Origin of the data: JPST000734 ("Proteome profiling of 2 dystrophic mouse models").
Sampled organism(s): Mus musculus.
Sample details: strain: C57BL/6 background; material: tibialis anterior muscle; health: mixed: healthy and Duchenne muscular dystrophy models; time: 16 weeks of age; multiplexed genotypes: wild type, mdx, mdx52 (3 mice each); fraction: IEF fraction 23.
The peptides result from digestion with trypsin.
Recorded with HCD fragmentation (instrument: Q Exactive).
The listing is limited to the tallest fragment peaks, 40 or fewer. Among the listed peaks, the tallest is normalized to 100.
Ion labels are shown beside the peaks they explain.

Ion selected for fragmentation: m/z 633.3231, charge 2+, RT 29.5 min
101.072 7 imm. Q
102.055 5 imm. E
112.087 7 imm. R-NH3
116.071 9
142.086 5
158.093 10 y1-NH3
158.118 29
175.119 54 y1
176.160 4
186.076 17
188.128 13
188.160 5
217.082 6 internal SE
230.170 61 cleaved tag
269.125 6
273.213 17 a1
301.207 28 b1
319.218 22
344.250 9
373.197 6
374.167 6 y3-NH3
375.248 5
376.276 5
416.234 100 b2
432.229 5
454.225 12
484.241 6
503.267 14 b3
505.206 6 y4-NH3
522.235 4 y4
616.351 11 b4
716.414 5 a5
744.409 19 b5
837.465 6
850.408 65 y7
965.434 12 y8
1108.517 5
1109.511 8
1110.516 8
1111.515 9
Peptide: [TMT6plex]-AN[Deamidated]SLQMSER - secure
Modifications: a TMT 6/10/11-plex tag on the N-terminus and deamidation on N2
Theoretical neutral mass: 1264.6284 Da
Precursor error: +2.5 ppm
Intensity explained: 69%
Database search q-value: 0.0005
From protein: Nebulin (Neb, A0A571BF58)
Organism: Mus musculus
Neutral mass: 1264.632 Da
Order taken from the database: M6-E8